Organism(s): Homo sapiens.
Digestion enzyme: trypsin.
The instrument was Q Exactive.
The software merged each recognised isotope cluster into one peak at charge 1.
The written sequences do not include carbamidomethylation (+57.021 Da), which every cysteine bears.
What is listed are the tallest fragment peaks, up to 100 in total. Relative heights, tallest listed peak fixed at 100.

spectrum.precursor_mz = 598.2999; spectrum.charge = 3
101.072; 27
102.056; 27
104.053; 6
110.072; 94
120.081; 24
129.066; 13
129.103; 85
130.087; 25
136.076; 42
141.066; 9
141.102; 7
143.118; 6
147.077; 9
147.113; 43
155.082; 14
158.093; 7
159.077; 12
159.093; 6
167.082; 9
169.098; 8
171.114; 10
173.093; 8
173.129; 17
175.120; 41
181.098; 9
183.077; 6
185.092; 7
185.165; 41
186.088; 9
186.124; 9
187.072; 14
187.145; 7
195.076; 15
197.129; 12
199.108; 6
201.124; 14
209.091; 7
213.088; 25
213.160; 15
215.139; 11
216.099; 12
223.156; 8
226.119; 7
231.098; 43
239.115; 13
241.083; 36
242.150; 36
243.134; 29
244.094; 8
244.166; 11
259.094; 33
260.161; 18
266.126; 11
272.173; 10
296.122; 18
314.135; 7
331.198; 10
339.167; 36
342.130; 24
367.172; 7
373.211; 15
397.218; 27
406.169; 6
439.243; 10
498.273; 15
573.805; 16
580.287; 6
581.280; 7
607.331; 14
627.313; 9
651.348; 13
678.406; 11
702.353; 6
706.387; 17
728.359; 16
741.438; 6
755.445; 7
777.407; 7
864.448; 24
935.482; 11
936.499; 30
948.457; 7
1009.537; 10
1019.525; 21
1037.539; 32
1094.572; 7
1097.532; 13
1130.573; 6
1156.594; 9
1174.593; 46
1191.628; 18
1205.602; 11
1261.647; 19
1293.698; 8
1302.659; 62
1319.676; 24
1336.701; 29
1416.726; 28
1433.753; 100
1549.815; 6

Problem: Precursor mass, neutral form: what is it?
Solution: Multiplying (m/z − 1.00728) by 3 gives a neutral mass of 1791.878 Da.

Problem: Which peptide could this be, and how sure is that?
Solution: EETPGQRPAVTETHQL
Certainty: very high

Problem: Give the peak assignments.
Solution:
101.072,Imm-Q
102.056,a1
110.072,Imm-H
231.098,a2
241.083,b2-H2O
242.150,y2-H2O
243.134,y2-NH3
259.094,b2
260.161,y2
342.130,b3-H2O
367.172,THQ internal
397.218,y3
439.243,PGQR internal
498.273,y4
607.331,PGQRPA internal
627.313,y5
728.359,y6
948.457,b9-H2O
1319.676,y12-NH3
1336.701,y12
1416.726,y13-NH3
1433.753,y13

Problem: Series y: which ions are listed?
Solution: y2, y3, y4, y5, y6, y12 and y13.

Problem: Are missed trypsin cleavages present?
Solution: Missed cleavages: none.

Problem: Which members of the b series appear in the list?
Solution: b2.